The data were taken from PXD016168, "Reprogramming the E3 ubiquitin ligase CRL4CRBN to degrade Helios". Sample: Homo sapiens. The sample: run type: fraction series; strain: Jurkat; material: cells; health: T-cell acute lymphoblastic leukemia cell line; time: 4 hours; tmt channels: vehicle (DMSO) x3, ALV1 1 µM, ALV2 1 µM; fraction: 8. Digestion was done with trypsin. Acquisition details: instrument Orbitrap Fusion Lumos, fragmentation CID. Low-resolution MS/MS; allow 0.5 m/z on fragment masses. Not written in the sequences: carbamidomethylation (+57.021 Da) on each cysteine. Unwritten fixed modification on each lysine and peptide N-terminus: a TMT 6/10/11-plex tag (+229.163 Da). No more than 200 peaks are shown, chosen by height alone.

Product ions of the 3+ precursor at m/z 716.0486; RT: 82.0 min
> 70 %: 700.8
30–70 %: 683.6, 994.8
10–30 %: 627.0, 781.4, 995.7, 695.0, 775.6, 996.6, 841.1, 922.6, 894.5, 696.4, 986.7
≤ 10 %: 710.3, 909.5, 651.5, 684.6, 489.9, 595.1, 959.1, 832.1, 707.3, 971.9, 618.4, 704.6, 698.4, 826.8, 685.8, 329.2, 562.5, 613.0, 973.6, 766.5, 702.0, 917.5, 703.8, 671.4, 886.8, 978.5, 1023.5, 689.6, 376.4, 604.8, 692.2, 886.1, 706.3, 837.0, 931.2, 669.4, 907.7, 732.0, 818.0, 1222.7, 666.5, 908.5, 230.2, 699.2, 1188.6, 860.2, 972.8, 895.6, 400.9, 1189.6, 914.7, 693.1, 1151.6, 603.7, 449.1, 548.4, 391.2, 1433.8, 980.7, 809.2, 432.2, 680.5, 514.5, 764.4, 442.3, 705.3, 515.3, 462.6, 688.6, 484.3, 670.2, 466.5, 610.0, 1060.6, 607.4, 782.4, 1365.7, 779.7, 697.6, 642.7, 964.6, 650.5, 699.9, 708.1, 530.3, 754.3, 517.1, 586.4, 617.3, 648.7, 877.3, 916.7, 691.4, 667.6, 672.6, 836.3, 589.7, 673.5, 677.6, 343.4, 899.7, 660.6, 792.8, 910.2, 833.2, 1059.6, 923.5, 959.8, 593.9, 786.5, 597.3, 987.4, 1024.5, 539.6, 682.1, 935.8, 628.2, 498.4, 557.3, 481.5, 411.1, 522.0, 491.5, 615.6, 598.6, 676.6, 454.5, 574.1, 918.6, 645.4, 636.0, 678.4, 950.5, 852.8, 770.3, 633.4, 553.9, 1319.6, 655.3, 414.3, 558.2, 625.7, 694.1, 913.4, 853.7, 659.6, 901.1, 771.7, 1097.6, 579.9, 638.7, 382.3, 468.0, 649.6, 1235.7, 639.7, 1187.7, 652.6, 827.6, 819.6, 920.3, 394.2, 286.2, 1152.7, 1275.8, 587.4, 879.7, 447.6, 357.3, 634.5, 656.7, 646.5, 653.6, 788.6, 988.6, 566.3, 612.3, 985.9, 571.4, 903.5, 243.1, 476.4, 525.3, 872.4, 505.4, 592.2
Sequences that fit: no reliable match
Neutral mass: 2145.124 Da